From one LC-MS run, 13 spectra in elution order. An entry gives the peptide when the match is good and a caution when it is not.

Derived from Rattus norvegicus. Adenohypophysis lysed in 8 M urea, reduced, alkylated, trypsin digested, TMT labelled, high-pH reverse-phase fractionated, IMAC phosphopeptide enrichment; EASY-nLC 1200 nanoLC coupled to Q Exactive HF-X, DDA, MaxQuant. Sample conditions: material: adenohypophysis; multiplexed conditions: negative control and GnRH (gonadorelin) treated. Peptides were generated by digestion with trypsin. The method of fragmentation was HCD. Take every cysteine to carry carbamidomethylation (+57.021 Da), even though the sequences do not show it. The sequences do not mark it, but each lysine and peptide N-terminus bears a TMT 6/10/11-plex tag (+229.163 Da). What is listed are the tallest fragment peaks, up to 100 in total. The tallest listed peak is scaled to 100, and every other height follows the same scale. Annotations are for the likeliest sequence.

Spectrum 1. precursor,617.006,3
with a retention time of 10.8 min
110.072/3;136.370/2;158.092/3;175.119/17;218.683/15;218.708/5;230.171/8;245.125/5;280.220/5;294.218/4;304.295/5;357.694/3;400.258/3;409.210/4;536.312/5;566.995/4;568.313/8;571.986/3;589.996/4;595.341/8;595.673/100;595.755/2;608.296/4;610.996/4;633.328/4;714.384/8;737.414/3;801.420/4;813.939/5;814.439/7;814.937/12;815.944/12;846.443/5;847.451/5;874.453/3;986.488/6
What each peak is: y1 +R at 175.119 | y6 at 714.384 | y6^2 at 357.694 | y7 +S at 801.420 | y9 +GQ at 986.488 | b1^2 +K at 294.218 | b6^2 at 568.313 | y1-NH3 at 158.092 | y2-NH3 at 245.125 | precursor-CH4SO^3 at 595.673 | precursor-H2O^3 at 610.996 | intact tag at 230.171
Top candidate: KM(ox)EGQSPQQVSR (strong)
Chemical formula: C71[13C]8H135N21[15N]2O25S

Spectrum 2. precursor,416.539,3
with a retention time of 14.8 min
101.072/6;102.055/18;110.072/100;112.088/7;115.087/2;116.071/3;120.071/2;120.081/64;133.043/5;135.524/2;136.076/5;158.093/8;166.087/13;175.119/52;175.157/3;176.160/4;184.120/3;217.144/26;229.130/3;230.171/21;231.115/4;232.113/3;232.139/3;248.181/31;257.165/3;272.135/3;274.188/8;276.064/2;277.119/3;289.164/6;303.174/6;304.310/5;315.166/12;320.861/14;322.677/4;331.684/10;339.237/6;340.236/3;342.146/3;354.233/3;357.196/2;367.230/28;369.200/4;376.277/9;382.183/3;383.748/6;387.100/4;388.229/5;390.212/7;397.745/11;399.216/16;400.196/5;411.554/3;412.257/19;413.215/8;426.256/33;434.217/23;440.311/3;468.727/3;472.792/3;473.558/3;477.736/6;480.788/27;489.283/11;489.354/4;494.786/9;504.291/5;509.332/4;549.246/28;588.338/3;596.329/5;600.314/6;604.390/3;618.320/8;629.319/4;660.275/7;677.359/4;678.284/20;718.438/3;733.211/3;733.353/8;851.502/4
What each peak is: y1 +F at 166.087 | b1 +H at 367.230 | b1^2 at 184.120 | b2 +H at 504.291 | b3^2 +T at 303.174 | b4^2 +G at 331.684 | b5^2 +Y at 413.215 | b6^2 +E at 477.736 | y2-NH3 at 277.119 | b4-H2O^2 at 322.677 | b6-H2O^2 at 468.727 | a1 at 339.237 | immonium Q at 101.072 | immonium E at 102.055 | immonium H at 110.072 | immonium F at 120.081 | immonium Y at 136.076 | intact tag at 230.171
Top candidate: HHTGYEQF (very strong)
Chemical formula: C54[13C]4H79N14[15N]O16
Organism: Rattus norvegicus

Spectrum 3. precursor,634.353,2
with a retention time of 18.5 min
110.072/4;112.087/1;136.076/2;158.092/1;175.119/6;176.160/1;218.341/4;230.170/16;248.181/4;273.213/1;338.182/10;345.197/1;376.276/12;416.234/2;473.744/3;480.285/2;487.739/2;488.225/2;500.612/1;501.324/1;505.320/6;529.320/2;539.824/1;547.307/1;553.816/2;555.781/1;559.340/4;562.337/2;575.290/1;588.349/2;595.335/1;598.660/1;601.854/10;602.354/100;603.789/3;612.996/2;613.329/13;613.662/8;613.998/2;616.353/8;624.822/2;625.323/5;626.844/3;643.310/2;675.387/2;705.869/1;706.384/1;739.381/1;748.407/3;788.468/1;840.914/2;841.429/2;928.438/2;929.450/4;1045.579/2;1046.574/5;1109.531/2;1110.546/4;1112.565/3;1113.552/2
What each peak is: y1 +K at 376.276 | y2 +E at 505.320 | y4 +SM(ox) at 739.381 | b2 +GE at 416.234 | b3 +I at 529.320 | b4 +S at 616.353 | y4-CH4SO at 675.387 | y5-CH4SO at 788.468 | a3 at 501.324 | precursor-CH4SO^2 at 602.354 | intact tag at 230.170
Top candidate: GEISM(ox)EK (strong)
Chemical formula: C48[13C]8H96N10[15N]2O18S

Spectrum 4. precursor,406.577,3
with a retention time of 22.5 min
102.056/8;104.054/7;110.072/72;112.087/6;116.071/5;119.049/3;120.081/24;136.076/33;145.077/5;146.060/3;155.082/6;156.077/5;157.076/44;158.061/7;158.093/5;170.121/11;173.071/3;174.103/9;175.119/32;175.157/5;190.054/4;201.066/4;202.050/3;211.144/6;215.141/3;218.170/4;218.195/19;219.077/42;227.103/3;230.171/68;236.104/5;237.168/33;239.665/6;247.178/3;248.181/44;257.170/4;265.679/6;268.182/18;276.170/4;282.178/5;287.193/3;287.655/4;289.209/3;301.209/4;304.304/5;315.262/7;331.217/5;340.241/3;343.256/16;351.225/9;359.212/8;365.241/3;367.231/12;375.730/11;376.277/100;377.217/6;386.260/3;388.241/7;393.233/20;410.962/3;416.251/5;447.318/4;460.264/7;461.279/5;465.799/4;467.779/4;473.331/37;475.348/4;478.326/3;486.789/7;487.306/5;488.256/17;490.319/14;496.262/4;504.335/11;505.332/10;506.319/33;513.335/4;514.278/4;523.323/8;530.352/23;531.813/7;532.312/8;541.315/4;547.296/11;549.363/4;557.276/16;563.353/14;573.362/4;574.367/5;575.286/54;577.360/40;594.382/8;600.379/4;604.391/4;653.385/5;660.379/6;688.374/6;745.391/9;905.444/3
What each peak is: y1 +K at 376.277 | y2 +P at 473.331 | y2^2 at 237.168 | y3 +G at 530.352 | y3^2 at 265.679 | b1 +E at 359.212 | b2 +E at 488.256 | b3 +S at 575.286 | b4 +L at 688.374 | b5 +G at 745.391 | y3-NH3^2 at 257.170 | b3-H2O at 557.276 | a1 at 331.217 | a2 at 460.264 | a3 at 547.296 | a4 at 660.379 | immonium E at 102.056 | intact tag at 230.171
Top candidate: EESLGPK (very strong)
Chemical formula: C48[13C]8H94N10[15N]2O17
Organism: Rattus norvegicus

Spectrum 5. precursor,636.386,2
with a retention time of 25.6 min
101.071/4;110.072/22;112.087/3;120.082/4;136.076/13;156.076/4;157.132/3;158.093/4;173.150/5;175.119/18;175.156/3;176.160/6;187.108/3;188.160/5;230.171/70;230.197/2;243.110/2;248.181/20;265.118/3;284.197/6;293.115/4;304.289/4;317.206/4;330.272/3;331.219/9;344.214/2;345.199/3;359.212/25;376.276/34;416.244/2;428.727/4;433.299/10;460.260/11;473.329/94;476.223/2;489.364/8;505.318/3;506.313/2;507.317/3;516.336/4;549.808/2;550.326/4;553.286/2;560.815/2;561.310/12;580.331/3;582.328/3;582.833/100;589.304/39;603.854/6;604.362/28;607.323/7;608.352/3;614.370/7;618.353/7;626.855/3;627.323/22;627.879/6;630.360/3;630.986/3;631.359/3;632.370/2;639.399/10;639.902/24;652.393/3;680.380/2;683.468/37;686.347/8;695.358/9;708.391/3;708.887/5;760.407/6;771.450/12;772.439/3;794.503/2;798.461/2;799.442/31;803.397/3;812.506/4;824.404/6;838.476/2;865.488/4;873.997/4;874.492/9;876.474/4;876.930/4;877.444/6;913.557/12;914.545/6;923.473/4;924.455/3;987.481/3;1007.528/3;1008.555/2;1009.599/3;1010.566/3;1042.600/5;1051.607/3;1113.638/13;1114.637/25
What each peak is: y1 +K at 376.276 | y2 +P at 473.329 | y4 +PI at 683.468 | y5 +E at 812.506 | y6 +T at 913.557 | b1 +E at 359.212 | b2 +T at 460.260 | b3 +E at 589.304 | b5 +PI at 799.442 | y5-H2O at 794.503 | a1 at 331.219 | a3 at 561.310 | a5 at 771.450 | intact tag at 230.171
Top candidate: ETEPIPK (very strong)
Chemical formula: C52[13C]8H100N10[15N]2O17
Organism: Rattus norvegicus

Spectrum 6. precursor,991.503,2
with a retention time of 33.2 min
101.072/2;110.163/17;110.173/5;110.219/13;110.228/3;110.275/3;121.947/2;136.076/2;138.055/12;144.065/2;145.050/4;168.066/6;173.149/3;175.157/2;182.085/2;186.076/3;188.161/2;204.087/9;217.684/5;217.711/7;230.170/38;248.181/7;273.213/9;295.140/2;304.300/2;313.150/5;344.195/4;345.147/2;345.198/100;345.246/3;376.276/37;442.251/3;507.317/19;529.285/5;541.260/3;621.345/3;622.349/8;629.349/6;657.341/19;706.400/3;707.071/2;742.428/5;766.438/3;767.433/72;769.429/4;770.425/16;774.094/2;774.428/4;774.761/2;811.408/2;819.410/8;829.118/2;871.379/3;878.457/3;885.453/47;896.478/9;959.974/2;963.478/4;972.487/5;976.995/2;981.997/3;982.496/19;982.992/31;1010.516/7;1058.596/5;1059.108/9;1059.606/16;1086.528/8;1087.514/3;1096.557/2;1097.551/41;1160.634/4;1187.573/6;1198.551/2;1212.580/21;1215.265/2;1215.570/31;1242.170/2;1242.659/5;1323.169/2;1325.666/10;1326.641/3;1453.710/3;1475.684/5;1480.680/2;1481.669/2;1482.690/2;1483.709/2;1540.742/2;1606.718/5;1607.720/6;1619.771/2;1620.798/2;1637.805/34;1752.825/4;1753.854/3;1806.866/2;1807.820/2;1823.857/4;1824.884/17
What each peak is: y1 +K at 376.276 | y2 +M at 507.317 | y4 +PY at 767.433 | y5 +E at 896.478 | y6 +N at 1010.516 | y7 +S at 1097.551 | y8 +D at 1212.580 | y9 +I at 1325.666 | y10 +Q at 1453.710 | y11 +S at 1540.742 | y12 +P at 1637.805 | y12^2 at 819.410 | b1 +D at 345.198 | b2 +P at 442.251 | b3 +S at 529.285 | b4 +Q at 657.341 | b5 +I at 770.425 | b6 +D at 885.453 | b7 +S at 972.487 | b8 +N at 1086.528 | b9 +E at 1215.570 | b11 +PY at 1475.684 | b12 +M at 1606.718 | y5-H2O at 878.457 | b9-NH3 at 1198.551 | a4 at 629.349 | a5 at 742.428 | a9 at 1187.573 | precursor-H2O^2 at 982.496 | precursor-NH3^2 at 982.992 | internal PSQ-H2O at 295.140 | internal PSQ at 313.150 | internal PSQID at 541.260 | immonium Q at 101.072 | immonium Y at 136.076 | intact tag at 230.170 | b12 13C at 1607.720
Top candidate: DPSQIDSNEPYMK (very strong)
Chemical formula: C80[13C]8H138N18[15N]2O29S
Organism: Rattus norvegicus

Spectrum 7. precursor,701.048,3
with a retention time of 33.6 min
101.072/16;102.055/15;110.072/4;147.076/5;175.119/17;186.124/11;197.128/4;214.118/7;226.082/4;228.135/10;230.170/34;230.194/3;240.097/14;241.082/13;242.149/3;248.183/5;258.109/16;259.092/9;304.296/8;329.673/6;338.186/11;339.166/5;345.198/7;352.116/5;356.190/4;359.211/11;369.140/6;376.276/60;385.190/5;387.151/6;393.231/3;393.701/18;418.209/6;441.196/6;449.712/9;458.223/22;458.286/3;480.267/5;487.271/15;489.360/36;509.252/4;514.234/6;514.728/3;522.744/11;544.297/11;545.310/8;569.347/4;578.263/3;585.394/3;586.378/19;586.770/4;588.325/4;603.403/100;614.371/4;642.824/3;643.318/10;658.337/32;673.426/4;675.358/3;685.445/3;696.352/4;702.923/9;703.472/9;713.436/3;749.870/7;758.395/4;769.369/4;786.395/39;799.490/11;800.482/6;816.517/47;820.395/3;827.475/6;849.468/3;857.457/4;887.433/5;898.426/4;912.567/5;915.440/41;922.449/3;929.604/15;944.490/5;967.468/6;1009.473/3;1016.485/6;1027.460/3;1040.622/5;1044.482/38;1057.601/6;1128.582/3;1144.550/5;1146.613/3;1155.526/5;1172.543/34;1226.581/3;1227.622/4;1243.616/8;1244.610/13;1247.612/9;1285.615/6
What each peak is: y1 +K at 376.276 | y2 +L at 489.360 | y3 +N at 603.403 | y5 +NV at 816.517 | y6 +L at 929.604 | b1 +E at 359.211 | b2 +Q at 487.271 | b3 +G at 544.297 | b4 +N at 658.337 | b5 +Q at 786.395 | b6 +E at 915.440 | b7 +E at 1044.482 | b8 +Q at 1172.543 | b9 +L at 1285.615 | y3-H2O at 585.394 | y3-NH3 at 586.378 | y4-NH3 at 685.445 | y5-NH3 at 799.490 | y6-NH3 at 912.567 | y7-NH3 at 1040.622 | b5-NH3 at 769.369 | b7-NH3 at 1027.460 | b8-NH3 at 1155.526 | a7 at 1016.485 | a8 at 1144.550 | internal NV-CO at 186.124 | internal NV at 214.118 | internal LN at 228.135 | internal QE-H2O at 240.097 | internal EE-H2O at 241.082 | internal QL at 242.149 | internal QE at 258.109 | internal EE at 259.092 | internal QLN at 356.190 | internal QEE-H2O at 369.140 | internal QEE at 387.151 | immonium Q at 101.072 | immonium E at 102.055 | intact tag at 230.170
Top candidate: EQGNQEEQLNVNLK (very strong)
Chemical formula: C83[13C]8H151N23[15N]2O31
Organism: Rattus norvegicus
Probably co-isolated: YSPENFPYR (2+, m/z 701.36): y1 at 175.119 | b2 at 480.267 | y5 at 696.352 | y7 at 922.449 | b6 at 967.468 | y8 at 1009.473

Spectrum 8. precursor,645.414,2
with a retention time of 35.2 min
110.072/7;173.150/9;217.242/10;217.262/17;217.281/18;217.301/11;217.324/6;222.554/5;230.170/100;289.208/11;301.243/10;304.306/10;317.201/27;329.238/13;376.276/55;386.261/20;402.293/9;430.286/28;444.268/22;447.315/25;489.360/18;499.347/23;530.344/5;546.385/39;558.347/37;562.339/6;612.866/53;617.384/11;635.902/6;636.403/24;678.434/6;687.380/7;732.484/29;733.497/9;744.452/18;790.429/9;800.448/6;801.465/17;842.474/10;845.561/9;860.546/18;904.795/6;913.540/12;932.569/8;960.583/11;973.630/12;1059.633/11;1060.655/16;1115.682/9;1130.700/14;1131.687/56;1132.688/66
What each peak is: y1 +K at 376.276 | y2 +L at 489.360 | y3 +G at 546.385 | y5 +SV at 732.484 | y6 +Q at 860.546 | y7 +L at 973.630 | b1 +S at 317.201 | b2 +L at 430.286 | b3 +Q at 558.347 | b5 +SV at 744.452 | b6 +G at 801.465 | a1 at 289.208 | a2 at 402.293 | a3 at 530.344 | precursor-H2O^2 at 636.403 | intact tag at 230.170
Top candidate: SLQSVGLK (very strong)
Chemical formula: C52[13C]8H106N12[15N]2O16
Organism: Rattus norvegicus

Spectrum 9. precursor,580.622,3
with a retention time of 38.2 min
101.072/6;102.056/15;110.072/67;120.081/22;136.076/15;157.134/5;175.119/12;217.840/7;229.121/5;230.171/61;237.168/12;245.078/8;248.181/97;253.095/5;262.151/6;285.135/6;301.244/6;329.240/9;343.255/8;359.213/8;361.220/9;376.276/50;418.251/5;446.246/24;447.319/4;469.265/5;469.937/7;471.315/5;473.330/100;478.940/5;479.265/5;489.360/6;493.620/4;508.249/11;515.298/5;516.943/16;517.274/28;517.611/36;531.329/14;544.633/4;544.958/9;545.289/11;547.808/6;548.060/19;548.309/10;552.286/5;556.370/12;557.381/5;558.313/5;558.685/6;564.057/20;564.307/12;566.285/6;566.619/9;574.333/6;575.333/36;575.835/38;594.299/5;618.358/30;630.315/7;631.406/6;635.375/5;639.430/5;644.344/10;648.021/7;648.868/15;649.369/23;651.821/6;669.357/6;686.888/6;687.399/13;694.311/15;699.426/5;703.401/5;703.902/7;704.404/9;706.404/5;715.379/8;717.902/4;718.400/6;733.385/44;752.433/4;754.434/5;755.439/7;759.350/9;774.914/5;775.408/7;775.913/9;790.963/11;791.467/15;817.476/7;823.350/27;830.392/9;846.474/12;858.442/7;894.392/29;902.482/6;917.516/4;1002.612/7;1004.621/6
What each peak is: y1 +R at 175.119 | y2 +S at 262.151 | y3 +V at 361.220 | y5 +GL at 531.329 | y6 +S at 618.358 | y7 +D at 733.385 | y8 +L at 846.474 | y9 +A at 917.516 | b2 +MM(ox) at 508.249 | b4 +AD at 694.311 | b5 +E at 823.350 | b6 +A at 894.392 | y7-H2O at 715.379 | b4-CH4SO at 630.315 | b5-CH4SO at 759.350 | b6-CH4SO at 830.392 | immonium E at 102.056 | intact tag at 230.171
Top candidate: MM(ox)ADEALDSGLVSR (weak) / M(ox)MADEALDSGLVSR (weak)
Organism: Rattus norvegicus

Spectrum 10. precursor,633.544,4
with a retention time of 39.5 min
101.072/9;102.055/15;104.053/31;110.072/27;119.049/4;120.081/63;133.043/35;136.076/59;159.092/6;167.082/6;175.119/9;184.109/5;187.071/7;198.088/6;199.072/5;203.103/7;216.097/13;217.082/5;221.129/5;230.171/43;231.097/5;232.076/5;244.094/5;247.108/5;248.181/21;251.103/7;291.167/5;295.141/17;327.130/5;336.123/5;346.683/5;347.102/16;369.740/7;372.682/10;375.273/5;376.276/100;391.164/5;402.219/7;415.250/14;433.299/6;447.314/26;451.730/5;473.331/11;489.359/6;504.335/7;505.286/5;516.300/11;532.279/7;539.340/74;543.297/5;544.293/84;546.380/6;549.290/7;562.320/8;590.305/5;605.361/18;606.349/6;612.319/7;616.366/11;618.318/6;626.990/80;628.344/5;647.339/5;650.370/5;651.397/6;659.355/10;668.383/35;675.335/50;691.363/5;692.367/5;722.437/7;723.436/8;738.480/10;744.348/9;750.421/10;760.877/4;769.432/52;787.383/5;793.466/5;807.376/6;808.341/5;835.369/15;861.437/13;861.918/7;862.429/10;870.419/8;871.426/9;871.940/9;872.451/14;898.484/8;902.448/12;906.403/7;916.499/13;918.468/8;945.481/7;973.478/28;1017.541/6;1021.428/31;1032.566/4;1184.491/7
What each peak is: y1 +K at 376.276 | y2 +Y at 539.340 | y3 +E at 668.383 | y4 +T at 769.432 | y5 +F at 916.499 | y6 +T at 1017.541 | b2 +GQ at 415.250 | b3 +E at 544.293 | b4 +M at 675.335 | b5 +C at 835.369 | b6 +A at 906.403 | b7 +D at 1021.428 | b8 +Y at 1184.491 | y3-H2O at 650.370 | y5-H2O at 898.484 | a3 at 516.300 | a4 at 647.339 | internal AD at 187.071 | internal NT-H2O at 198.088 | internal SE-H2O at 199.072 | internal TE-CO at 203.103 | internal NT at 216.097 | internal SE at 217.082 | internal TE at 231.097 | internal CA at 232.076 | internal EN at 244.094 | internal YS at 251.103 | internal CAD at 347.102 | immonium Q at 101.072 | immonium E at 102.055 | immonium M at 104.053 | immonium F at 120.081 | immonium C(cam) at 133.043 | immonium Y at 136.076 | intact tag at 230.171
Top candidate: GQEMCADYSENTFTEYK (very strong)
Chemical formula: C103[13C]8H165N23[15N]2O38S2
Organism: Rattus norvegicus

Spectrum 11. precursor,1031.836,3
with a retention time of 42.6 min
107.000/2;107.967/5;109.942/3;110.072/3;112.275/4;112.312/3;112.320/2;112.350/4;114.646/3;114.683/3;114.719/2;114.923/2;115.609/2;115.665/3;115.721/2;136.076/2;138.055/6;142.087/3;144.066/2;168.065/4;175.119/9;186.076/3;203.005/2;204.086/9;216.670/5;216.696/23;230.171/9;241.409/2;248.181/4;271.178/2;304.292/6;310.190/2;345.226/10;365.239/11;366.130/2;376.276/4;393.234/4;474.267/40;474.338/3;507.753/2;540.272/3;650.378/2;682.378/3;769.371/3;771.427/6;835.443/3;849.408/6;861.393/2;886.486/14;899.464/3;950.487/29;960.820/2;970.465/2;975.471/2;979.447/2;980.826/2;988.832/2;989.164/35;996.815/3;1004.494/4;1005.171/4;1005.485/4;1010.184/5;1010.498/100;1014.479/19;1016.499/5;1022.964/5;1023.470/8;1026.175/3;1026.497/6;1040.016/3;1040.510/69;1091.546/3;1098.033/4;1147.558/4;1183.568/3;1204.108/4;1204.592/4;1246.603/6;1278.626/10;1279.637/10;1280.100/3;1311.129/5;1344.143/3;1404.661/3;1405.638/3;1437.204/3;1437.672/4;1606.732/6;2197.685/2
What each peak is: y1 +R at 175.119 | y3 +GL at 345.226 | y4 +E at 474.267 | y7 +PYD at 849.408 | y14^2 at 769.371 | y20^2 at 1040.510 | y21^2 +D at 1098.033 | y22^2 +V at 1147.558 | y23^2 +I at 1204.108 | b1 +Y at 393.234 | b2 +M(ox) at 540.272 | b5 +M(ox)IV at 899.464 | b6 +D at 1014.479 | y2-NH3 at 271.178 | b6-CH4SO at 950.487 | a1 at 365.239 | precursor-CH4SO^3 at 1010.498 | precursor-NH3^3 at 1026.175 | immonium Y at 136.076 | intact tag at 230.171
Top candidate: YM(ox)M(ox)IVDPAISSSGPAGSYRPYDEGLR (strong)
Chemical formula: C132[13C]4H210N33[15N]O44S2
Organism: Rattus norvegicus

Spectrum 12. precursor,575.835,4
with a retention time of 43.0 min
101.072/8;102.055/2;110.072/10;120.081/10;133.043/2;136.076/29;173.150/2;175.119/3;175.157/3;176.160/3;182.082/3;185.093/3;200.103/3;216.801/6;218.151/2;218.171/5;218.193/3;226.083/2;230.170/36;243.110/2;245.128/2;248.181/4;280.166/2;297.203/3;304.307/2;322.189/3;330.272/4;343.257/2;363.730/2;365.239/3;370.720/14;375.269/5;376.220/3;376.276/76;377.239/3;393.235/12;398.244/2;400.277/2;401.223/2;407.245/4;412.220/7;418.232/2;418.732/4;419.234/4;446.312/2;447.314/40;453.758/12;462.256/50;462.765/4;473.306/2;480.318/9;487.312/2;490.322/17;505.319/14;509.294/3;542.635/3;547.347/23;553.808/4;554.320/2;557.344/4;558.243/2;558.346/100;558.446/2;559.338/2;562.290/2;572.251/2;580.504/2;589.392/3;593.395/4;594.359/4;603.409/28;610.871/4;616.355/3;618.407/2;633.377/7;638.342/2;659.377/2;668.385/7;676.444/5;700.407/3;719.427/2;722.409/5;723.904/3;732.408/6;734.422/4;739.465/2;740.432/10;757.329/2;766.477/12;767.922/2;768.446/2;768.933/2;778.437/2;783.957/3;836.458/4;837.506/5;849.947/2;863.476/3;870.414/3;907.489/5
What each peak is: y1 +K at 376.276 | y2 +E at 505.319 | y3 +Q at 633.377 | y4 +T at 734.422 | y5 +E at 863.476 | y6^2 +K at 610.871 | y7^2 +D at 668.385 | y8^2 +Q at 732.408 | y9^2 +A at 767.922 | b1 +F at 377.239 | b2 +L at 490.322 | b3 +I at 603.409 | b4 +Y at 766.477 | b5 +A at 837.506 | b8^2 +QDK at 719.427 | b9^2 +E at 783.957 | y2-H2O at 487.312 | y3-NH3 at 616.355 | y7-H2O^2 at 659.377 | y8-NH3^2 at 723.904 | immonium Q at 101.072 | immonium E at 102.055 | immonium F at 120.081 | immonium Y at 136.076 | intact tag at 230.170
Top candidate: FLIYAQDKETQEK (very strong)
Chemical formula: C97[13C]12H173N20[15N]3O30
Organism: Rattus norvegicus

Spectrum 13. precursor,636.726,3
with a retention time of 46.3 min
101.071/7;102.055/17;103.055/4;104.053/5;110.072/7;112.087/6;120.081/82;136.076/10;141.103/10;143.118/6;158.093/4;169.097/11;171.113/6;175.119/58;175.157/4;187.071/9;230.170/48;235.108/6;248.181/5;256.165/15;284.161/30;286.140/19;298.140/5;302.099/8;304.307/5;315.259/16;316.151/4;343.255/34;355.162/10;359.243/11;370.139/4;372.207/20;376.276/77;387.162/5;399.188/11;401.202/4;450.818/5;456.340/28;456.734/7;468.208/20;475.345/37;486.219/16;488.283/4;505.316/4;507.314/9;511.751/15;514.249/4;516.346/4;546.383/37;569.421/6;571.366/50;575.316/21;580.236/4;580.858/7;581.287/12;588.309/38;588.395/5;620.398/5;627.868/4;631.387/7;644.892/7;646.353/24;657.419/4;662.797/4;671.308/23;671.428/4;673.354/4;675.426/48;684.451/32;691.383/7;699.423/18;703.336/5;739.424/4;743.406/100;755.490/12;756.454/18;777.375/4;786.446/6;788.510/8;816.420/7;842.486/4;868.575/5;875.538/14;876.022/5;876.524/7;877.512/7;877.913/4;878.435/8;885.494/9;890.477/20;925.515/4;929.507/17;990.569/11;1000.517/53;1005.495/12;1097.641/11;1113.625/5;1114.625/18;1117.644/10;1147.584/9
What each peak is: y1 +K at 376.276 | y2 +M at 507.314 | y3 +L at 620.398 | y5 +EQ at 877.512 | b4^2 at 450.818 | b5^2 +M at 516.346 | b6^2 +E at 580.858 | b7^2 +Q at 644.892 | y1-NH3 at 359.243 | immonium Q at 101.071 | immonium E at 102.055 | immonium M at 104.053 | intact tag at 230.170
Top candidate: KVTLMEQLMK (strong)
Chemical formula: C77[13C]12H157N16[15N]3O21S2